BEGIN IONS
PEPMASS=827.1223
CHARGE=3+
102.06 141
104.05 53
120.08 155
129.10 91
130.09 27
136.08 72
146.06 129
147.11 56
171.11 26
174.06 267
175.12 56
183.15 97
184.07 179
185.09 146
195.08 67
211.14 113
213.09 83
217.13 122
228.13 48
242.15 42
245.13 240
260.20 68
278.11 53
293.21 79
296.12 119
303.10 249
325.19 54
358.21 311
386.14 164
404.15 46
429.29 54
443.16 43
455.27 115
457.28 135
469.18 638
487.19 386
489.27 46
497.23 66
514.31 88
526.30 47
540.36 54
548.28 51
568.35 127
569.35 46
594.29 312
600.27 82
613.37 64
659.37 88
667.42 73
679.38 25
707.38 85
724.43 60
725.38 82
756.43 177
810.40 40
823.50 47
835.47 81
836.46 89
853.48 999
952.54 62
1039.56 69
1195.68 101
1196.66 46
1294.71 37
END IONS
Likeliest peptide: [Acetyl]-METTLPLPFLVGVSVPPGLNDIK
Certainty: 0.99
Modified residues: acetylation on the N-terminus
Theoretical neutral mass: 2478.3444 Da
Mass error: +0.3 ppm
Intensity explained: 69%
Backbone bonds with an ion: 11 of 22
Source protein: Histidine biosynthesis trifunctional protein (his-3, P07685)
Species: Neurospora crassa
Measured neutral mass: 2478.345 Da
Stretches of unproven order: T4-V11, G12-S14, G18-L19, N20-D21
Fragment annotation: 147.11 is y1, 260.20 is y2, 489.27 is y4, 659.37 is y6, 756.43 is y7, 853.48 is y8, 952.54 is y9, 1195.68 is y12, 174.06 is b1, 303.10 is b2, 404.15 is b3, 129.10 is y1-H2O, 130.09 is y1-NH3, 835.47 is y8-H2O, 836.46 is y8-NH3, 386.14 is b3-H2O, 487.19 is b4-H2O, 600.27 is b5-H2O, 810.40 is b7-H2O, 146.06 is a1, 171.11 is internal GL, 183.15 is internal LP-CO, 211.14 is internal LP, 217.13 is internal PF-CO, 228.13 is internal LN, 245.13 is internal PF, 358.21 is internal LPF, 455.27 is internal PLPF, 457.28 is internal PFLV, 497.23 is internal PGLND, 514.31 is internal PFLVG, 594.29 is internal PPGLND, 613.37 is internal PFLVGV, 667.42 is internal PLPFLV, 102.06 is imm E, 104.05 is imm M, 120.08 is imm F

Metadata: Organism of origin: Neurospora crassa. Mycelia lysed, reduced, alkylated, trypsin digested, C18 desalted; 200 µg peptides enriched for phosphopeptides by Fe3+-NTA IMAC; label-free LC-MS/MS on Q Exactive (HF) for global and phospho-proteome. Sample details: strain: FGSC 2489; genotype: wild type; medium: Vogel's salts, pre-grown on 2% sucrose; treatment: D-xylose; dose: 2 mM; time: 2 minute. Peptides were generated by digestion with trypsin.